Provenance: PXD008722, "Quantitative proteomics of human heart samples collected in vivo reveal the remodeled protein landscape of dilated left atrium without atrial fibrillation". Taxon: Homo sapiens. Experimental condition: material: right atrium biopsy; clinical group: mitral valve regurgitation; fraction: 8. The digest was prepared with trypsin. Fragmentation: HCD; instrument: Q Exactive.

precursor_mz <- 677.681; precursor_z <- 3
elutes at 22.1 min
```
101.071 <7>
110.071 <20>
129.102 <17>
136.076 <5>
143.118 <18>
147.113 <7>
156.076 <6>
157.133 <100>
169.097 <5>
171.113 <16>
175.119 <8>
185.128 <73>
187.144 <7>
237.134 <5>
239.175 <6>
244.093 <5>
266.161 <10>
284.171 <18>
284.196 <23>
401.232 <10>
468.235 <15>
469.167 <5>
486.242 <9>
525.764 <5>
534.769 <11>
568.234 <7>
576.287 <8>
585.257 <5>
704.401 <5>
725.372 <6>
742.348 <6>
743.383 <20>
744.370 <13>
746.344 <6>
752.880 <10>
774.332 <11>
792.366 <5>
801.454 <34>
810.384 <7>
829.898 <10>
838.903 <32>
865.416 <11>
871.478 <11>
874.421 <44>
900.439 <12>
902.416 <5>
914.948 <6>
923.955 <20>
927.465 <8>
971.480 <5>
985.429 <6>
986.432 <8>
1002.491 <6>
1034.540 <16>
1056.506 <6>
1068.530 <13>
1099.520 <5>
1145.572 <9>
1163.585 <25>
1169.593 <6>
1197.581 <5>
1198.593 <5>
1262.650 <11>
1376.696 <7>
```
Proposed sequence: AIVAGDQNVEYKGTVW[Oxidation]HK, good
Elemental formula: C91H139N25O28
Observed mass: 2030.021 Da
Stretches of unproven order: A1-I2, G5-D6, G13-V15
Peak annotations: 101.071 -> imm. Q, 110.071 -> imm. H, 129.102 -> y1-H2O, 136.076 -> imm. Y, 143.118 -> internal-VA-CO, 147.113 -> y1, 157.133 -> a2, 171.113 -> internal-VA, 185.128 -> b2, 244.093 -> internal-DQ, 266.161 -> y2-H2O, 284.171 -> y2, 284.196 -> b3, 468.235 -> y3-H2O, 486.242 -> y3, 725.372 -> y6-H2O, 743.383 -> y6, 744.370 -> y12-NH3 2+, 752.880 -> y12 2+, 829.898 -> y14-H2O 2+, 838.903 -> y14 2+, 871.478 -> y7, 914.948 -> y16-H2O 2+, 923.955 -> y16 2+, 1034.540 -> y8, 1145.572 -> y9-H2O, 1163.585 -> y9, 1262.650 -> y10, 1376.696 -> y11